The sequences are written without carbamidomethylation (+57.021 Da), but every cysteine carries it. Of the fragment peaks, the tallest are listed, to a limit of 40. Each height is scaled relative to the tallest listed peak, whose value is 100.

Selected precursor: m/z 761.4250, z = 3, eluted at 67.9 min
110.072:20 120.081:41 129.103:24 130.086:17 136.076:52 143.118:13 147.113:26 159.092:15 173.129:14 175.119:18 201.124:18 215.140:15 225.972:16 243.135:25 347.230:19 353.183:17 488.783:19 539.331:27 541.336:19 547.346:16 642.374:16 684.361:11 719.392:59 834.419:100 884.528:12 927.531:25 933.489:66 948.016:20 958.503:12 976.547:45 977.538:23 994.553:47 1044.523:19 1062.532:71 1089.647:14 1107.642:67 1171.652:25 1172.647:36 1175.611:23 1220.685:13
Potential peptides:
- [-17.0265]-QLAGLTKPTTIIEVDGDTVTVK (0.90)
Modifications: cyclisation to pyroglutamate on the N-terminus | Precursor error: +5.0 ppm | Bonds covered: 10 of 21 | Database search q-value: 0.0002
Matched peaks: 129.103 y1-H2O, 130.086 y1-NH3, 147.113 y1, 173.129 TV-CO internal, 201.124 TV internal, 215.140 y4-NH3++, 243.135 IE internal, 347.230 y3, 353.183 b4, 488.783 b10-H2O++, 547.346 y5, 719.392 y7, 834.419 y8, 933.489 y9, 976.547 b10-H2O, 977.538 b10-NH3, 994.553 b10, 1044.523 y10-H2O, 1062.532 y10, 1089.647 b11-H2O, 1107.642 b11, 1175.611 y11

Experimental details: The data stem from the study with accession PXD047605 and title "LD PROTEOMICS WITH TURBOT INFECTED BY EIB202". This one is from Scophthalmus maximus. Turbot were injected intraperitoneally with PBS, live Edwardsiella piscicida EIB202, or inactivated EIB202 to test how immune stimulation changes the liver lipid droplet proteome. Liver lipid droplets were isolated 48 hours after injection and analysed by label-free quantitative proteomics. Sample conditions: material: liver lipid droplets; time: 48 hours post-injection; treatment: PBS injection (control). Digestion: trypsin. Fragmentation was carried out by HCD, with Q Exactive HF as the instrument.